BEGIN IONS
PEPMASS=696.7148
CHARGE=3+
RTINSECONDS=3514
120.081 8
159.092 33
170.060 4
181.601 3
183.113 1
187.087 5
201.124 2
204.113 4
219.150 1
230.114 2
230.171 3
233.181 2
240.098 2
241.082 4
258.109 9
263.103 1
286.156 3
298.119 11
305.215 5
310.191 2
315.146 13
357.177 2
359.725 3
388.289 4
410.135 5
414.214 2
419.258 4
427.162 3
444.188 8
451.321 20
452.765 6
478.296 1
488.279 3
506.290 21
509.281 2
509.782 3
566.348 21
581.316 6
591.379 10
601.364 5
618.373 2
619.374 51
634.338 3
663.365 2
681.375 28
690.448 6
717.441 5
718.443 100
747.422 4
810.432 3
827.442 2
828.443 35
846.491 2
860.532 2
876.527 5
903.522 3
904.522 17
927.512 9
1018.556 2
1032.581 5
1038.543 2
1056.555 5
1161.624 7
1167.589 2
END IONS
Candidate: [+304.2071]-NSIVWQEVFDDK[+304.2071] (99%)
Modified residues: a TMTpro tag on the N-terminus and a TMTpro tag on K12
Formula: C83[13C]14H148N18[15N]4O28
Intensity explained: 82%
Protein match: Beta-hexosaminidase subunit beta (Hexb, P20060)
Residues: 380-391
Protein's organism: Mus musculus
Order not fixed by the main ion series: none
Marked peaks:
| m/z | ion |
|---|---|
| 120.08 | imm. F |
| 159.09 | imm. W |
| 183.11 | internal-SI-H2O |
| 201.12 | internal-SI |
| 230.11 | internal-QE-CO |
| 240.10 | internal-QE-H2O |
| 258.11 | internal-QE |
| 263.10 | internal-FD |
| 286.16 | internal-VW |
| 305.22 | whole tag |
| 315.15 | internal-WQ |
| 357.18 | internal-QEV |
| 414.21 | internal-VWQ |
| 419.26 | b1 |
| 444.19 | internal-WQE |
| 451.32 | y1 |
| 478.30 | a2 |
| 488.28 | b2-H2O |
| 506.29 | b2 |
| 566.35 | y2 |
| 591.38 | a3 |
| 601.36 | b3-H2O |
| 619.37 | b3 |
| 663.37 | y3-H2O |
| 681.38 | y3 |
| 690.45 | a4 |
| 718.44 | b4 |
| 810.43 | y4-H2O |
| 828.44 | y4 |
| 876.53 | a5 |
| 904.52 | b5 |
| 927.51 | y5 |
| 1032.58 | b6 |
| 1038.54 | y6-H2O |
| 1056.56 | y6 |
| 1161.62 | b7 |
| 1167.59 | y7-NH3 |

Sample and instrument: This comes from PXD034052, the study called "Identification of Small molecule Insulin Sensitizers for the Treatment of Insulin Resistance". Source species: Mus musculus. Conditions of this sample: multiplex: pooled TMTpro-16plex channels of mixed experimental conditions. Proteins were proteolysed with trypsin. For these measurements the instrument was Orbitrap Eclipse and fragmentation was done by HCD.